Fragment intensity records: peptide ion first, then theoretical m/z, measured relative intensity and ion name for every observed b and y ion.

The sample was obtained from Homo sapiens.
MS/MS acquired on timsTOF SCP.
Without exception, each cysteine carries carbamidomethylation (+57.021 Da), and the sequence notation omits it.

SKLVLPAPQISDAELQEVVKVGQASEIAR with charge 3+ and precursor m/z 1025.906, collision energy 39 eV
831.43,92 y8
806.51,84 b8
638.42,94 b6
579.34,84 y11^2
428.29,100 b4
246.16,80 y2

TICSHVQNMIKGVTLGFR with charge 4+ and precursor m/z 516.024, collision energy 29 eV
1184.56,43 b10
990.61,17 y9
877.53,33 y8
826.39,28 b7
749.43,100 y7
731.91,20 y13^2
698.33,31 b6
692.41,20 y6
682.38,47 y12^2
618.35,48 y11^2
593.34,71 y5
492.29,49 y4
439.27,56 y8^2
379.21,69 y3
375.22,37 y7^2
322.19,50 y2
215.14,27 b2

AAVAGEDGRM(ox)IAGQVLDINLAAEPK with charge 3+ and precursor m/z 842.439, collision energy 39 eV
1343.64,15 b14
1215.58,26 b13
1158.56,19 b12
1142.58,12 y22^2
1141.58,22 b23^2
1107.07,35 y21^2
1087.52,14 b11
1083.60,30 y10
974.44,11 b10
970.52,25 y9
892.45,26 b18^2
855.49,6 y8
742.41,39 y7
721.86,37 b15^2
672.32,51 b14^2
628.37,5 y6
614.28,39 b7
608.29,31 b13^2
591.84,25 y11^2
579.78,46 b12^2
544.26,38 b11^2
515.28,24 y5
499.25,43 b6
487.72,29 b10^2
444.25,14 y4
414.20,31 b9^2
370.21,40 b5
313.19,25 b4
258.14,13 y5^2
244.17,67 y2
242.15,100 b3

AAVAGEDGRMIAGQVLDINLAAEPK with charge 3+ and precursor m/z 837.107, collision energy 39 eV
1199.58,35 b13
1142.56,18 b12
1099.07,38 y21^2
1083.60,40 y10
1071.53,15 b11
1070.56,47 y20^2
970.52,45 y9
958.44,23 b10
884.46,68 b18^2
855.49,47 y8
827.40,38 b9
742.41,77 y7
713.86,54 b15^2
664.32,100 b14^2
655.87,37 y12^2
628.37,36 y6
614.28,49 b7
600.30,32 b13^2
591.84,90 y11^2
571.78,62 b12^2
542.31,71 y10^2
515.28,44 y5
499.25,29 b6
479.72,62 b10^2
444.25,36 y4
414.20,64 b9^2
373.21,47 y3
370.21,68 b5
313.19,67 b4
244.17,19 y2
242.15,46 b3

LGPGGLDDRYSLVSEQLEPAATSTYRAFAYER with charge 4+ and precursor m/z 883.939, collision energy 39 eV
1131.54,40 b11
987.49,42 y17^2
923.46,19 y16^2
881.45,100 b9
866.92,72 y15^2
802.40,89 y14^2
780.39,37 b15^2
756.37,52 y6
682.83,43 y11^2
382.21,37 b5

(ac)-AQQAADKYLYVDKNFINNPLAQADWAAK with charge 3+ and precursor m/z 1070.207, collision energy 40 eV
1070.56,94 y10
1070.03,63 b18^2
1031.52,28 b9
900.97,68 y16^2
860.43,23 y8
825.91,22 b14^2
789.39,78 y7
661.33,41 y6
627.27,57 b6
512.25,40 b5
475.27,26 y4
441.21,100 b4
370.17,71 b3
331.17,78 y6^2
242.11,80 b2

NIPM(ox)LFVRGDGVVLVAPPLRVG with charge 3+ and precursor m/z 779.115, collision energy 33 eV
1054.61,41 y20^2
921.59,19 y9
813.96,56 b15^2
808.50,21 y8
764.42,24 b14^2
732.37,9 b6
709.44,37 y7
707.88,49 b13^2
658.34,42 b12^2
638.40,100 y6
608.81,46 b11^2
585.31,41 b5
541.35,17 y5
319.70,75 y6^2
228.13,61 b2

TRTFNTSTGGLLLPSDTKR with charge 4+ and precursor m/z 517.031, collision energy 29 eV
929.54,28 y8
816.46,46 y7
721.36,53 b6
703.37,100 y6
681.87,6 b13^2
672.88,39 y13^2
620.32,54 b5
606.32,34 y5
578.84,56 y11^2
521.82,14 y9^2
519.29,37 y4
512.25,59 b10^2
506.27,69 b4
465.27,50 y8^2
404.26,33 y3
359.20,38 b3
352.19,43 y6^2
303.21,17 y2
258.16,40 b2

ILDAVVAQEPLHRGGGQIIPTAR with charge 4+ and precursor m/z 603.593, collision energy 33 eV
969.55,19 y10
950.53,18 y18^2
900.99,64 y17^2
871.47,44 b17^2
865.48,36 y16^2
801.45,69 y15^2
736.93,71 y14^2
721.91,42 b13^2
688.40,71 y13^2
682.41,34 b7
563.33,72 y11^2
557.34,36 y5
512.31,34 b5
456.77,54 y9^2
444.26,100 y4
428.26,52 y8^2
413.24,57 b4
347.20,44 y3
342.20,65 b3